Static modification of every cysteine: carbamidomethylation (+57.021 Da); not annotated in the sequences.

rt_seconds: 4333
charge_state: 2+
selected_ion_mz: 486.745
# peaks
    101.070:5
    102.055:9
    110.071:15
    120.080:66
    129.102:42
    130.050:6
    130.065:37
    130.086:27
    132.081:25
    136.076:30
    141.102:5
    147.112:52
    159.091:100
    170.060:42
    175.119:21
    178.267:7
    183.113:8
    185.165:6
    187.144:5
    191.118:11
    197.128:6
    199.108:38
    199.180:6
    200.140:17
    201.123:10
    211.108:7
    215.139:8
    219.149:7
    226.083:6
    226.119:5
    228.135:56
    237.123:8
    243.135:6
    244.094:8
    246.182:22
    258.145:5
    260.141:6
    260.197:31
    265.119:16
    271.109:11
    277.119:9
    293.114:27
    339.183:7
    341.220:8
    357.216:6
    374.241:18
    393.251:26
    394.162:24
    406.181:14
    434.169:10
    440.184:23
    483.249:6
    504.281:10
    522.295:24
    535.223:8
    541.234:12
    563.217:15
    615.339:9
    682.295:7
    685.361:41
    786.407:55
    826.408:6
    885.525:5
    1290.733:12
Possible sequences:
#1 WTYEFVK	confident, 99%
Modified residues: none
Monoisotopic mass: 971.4753 Da
Explained intensity: 48%
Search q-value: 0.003
From protein: SHSP domain-containing protein (g.19462, A0A1B6F6S9)
Protein positions: 85-91
Measured neutral mass: 971.475 Da
Peak labels: 102.06 -> imm(E); 120.08 -> imm(F); 129.10 -> y1-H2O+; 130.09 -> y1-NH3+; 136.08 -> imm(Y); 147.11 -> y1+; 159.09 -> imm(W); 246.18 -> y2+; 260.14 -> a2+; 393.25 -> y3+; 394.16 -> int(TYE); 440.18 -> int(YEF); 504.28 -> y4-H2O+; 522.30 -> y4+; 541.23 -> int(TYEF); 685.36 -> y5+; 786.41 -> y6+

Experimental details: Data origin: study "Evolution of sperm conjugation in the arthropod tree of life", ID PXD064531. Experimental condition: organism: Cuerna striata; material: spermatostyles (pooled from several males); extract: SDS-PAGE gel slice, in-gel tryptic digest; fraction: gel slice 4. The protein sample was treated with trypsin for digestion. Recorded on Orbitrap Fusion Lumos.